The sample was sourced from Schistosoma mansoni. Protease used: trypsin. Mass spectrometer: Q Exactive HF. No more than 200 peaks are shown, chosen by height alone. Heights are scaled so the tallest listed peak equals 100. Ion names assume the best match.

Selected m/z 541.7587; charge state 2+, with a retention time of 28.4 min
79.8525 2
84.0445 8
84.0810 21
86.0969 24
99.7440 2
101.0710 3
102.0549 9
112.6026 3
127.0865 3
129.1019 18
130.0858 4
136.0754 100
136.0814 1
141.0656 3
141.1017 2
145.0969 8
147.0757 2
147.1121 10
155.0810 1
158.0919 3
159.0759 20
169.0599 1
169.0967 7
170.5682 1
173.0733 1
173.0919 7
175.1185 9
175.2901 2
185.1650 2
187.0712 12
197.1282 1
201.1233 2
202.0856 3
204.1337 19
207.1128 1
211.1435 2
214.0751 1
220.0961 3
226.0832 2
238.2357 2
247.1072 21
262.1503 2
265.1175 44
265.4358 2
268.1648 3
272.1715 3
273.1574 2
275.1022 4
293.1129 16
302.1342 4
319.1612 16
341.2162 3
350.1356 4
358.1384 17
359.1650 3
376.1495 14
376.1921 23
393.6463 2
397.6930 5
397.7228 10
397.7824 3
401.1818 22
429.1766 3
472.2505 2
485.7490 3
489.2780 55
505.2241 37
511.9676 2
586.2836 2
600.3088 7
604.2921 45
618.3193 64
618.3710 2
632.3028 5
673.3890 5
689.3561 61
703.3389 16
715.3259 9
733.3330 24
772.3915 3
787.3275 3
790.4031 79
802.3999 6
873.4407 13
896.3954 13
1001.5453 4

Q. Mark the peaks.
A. y1 +R = 175.1185, y2 +S = 262.1503, y3 +N = 376.1921, y4 +I = 489.2780, y5 +E = 618.3193, y6 +A = 689.3561, y7 +T = 790.4031, b2 +EY = 293.1129, y1-NH3 = 158.0919, y3-NH3 = 359.1650, y4-NH3 = 472.2505, y5-H2O = 600.3088, y7-H2O = 772.3915, b2-H2O = 275.1022, b3-H2O = 376.1495, a1 = 102.0549, a2 = 265.1175, internal-TA-CO = 145.0969, internal-TA-H2O = 155.0810, internal-TA = 173.0919, internal-TAE = 302.1342, immonium E-H2O = 84.0445, immonium L/I = 86.0969, immonium Y = 136.0754

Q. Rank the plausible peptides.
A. EYTAEINSR (prob. 0.99)
Probable co-eluting peptide: DAYEVGEDGK (2+, m/z 541.74): y1 = 147.1121, b2 = 187.0712, y2 = 204.1337, y3 = 319.1612, b3 = 350.1356, y5 = 505.2241, y6 = 604.2921, y7 = 733.3330, y8 = 896.3954